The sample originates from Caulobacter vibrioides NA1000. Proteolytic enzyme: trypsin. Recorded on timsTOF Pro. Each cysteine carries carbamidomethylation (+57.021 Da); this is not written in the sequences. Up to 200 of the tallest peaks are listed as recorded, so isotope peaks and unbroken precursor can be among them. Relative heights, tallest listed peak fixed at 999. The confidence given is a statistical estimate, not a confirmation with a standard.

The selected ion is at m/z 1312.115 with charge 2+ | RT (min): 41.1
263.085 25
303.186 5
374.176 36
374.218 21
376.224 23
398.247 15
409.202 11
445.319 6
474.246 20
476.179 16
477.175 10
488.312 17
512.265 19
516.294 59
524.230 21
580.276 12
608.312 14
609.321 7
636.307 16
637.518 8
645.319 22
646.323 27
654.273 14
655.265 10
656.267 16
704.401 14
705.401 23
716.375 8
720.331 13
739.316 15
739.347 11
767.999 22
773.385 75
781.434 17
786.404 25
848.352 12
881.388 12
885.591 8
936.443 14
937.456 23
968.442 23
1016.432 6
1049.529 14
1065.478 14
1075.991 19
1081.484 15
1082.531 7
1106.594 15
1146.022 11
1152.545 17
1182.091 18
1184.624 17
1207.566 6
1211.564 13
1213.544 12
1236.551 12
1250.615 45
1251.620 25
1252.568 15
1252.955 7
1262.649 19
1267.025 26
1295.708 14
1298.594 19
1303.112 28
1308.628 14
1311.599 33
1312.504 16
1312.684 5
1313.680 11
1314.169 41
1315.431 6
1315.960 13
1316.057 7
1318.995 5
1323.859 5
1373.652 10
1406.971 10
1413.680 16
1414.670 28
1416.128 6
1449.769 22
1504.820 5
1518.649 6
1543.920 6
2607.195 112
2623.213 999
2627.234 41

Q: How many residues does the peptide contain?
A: The peptide has 24 residues.

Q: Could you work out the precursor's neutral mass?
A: (m/z − 1.00728) × 2 = 2622.215 Da.

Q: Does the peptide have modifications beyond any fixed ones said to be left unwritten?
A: None to report.

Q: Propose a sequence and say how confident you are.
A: IMEVYMNSIEYGSGIYGAEAAAQR, probability 0.99

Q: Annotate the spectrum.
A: b3 = 374.176, y3 = 374.218, y5 = 516.294, a5 = 608.312, a5 13C = 609.321, b5 = 636.307, y6 = 645.319, y7 = 716.375, y8 = 773.385, b7 = 881.388, y9 = 936.443, y10 = 1049.529, y20^2 = 1075.991, y13 = 1250.615, y13 13C = 1251.620, precursor-H2O^2 = 1303.112, y14 = 1413.680, precursor = 2623.213